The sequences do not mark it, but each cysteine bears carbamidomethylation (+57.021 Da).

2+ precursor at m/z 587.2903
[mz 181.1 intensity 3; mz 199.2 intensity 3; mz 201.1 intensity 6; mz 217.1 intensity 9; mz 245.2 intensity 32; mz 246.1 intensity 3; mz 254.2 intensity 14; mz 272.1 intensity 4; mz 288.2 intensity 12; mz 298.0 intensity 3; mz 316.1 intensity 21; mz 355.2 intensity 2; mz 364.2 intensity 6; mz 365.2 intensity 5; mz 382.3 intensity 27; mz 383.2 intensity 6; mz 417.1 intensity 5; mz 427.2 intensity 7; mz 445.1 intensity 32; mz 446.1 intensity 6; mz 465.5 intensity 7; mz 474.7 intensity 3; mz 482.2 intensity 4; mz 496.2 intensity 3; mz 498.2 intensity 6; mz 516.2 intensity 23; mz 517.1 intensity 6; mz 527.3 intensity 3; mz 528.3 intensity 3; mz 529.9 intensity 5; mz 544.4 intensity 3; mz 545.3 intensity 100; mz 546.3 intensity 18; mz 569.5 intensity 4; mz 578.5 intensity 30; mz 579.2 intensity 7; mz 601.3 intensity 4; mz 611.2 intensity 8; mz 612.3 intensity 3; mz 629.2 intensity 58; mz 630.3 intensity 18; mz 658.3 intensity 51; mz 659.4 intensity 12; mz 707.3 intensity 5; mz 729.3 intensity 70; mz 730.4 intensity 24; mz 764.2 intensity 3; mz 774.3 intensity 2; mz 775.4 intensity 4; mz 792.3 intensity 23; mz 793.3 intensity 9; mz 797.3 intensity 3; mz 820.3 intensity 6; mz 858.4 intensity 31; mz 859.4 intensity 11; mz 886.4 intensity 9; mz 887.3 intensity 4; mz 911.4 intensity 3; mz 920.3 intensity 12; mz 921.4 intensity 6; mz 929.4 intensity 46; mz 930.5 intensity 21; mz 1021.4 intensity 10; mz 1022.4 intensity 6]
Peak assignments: 254.2 -> y2 +TK(+6); 382.3 -> y3 +Q; 545.3 -> y4 +Y; 658.3 -> y5 +L; 729.3 -> y6 +A; 858.4 -> y7 +E; 929.4 -> y8 +A; 529.9 -> y9++ +E; 245.2 -> b2 +DE; 316.1 -> b3 +A; 445.1 -> b4 +E; 516.2 -> b5 +A; 629.2 -> b6 +L; 792.3 -> b7 +Y; 920.3 -> b8 +Q; 1021.4 -> b9 +T; 364.2 -> y3-H2O; 527.3 -> y4-H2O; 528.3 -> y4-NH3; 911.4 -> y8-H2O; 298.0 -> b3-H2O; 427.2 -> b4-H2O; 498.2 -> b5-H2O; 611.2 -> b6-H2O; 774.3 -> b7-H2O; 217.1 -> a2; 417.1 -> a4; 601.3 -> a6; 578.5 -> precursor-H2O++; 383.2 -> y3 iso1; 446.1 -> b4 iso1; 517.1 -> b5 iso1; 546.3 -> y4 iso1; 612.3 -> b6-H2O iso1; 630.3 -> b6 iso1; 659.4 -> y5 iso1; 730.4 -> y6 iso1; 793.3 -> b7 iso1; 859.4 -> y7 iso1; 921.4 -> b8 iso1; 930.5 -> y8 iso1; 1022.4 -> b9 iso1
Possible peptides: {"DEAEALYQTK(+6)": "near certain"}
Formula: C44[13C]6H78N12O20 | Theoretical neutral mass: 1172.5657 Da | Precursor error: +0.3 ppm | Share of listed intensity explained: 89% | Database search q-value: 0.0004 | Species: Mus musculus

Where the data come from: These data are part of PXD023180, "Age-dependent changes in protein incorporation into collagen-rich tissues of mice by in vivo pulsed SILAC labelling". The sample originates from Mus musculus. Sample conditions: treatment: pulsed SILAC heavy lysine diet. The digesting enzyme was trypsin. Fragmentation: CID. MS2 resolution: low (0.5 m/z tolerance).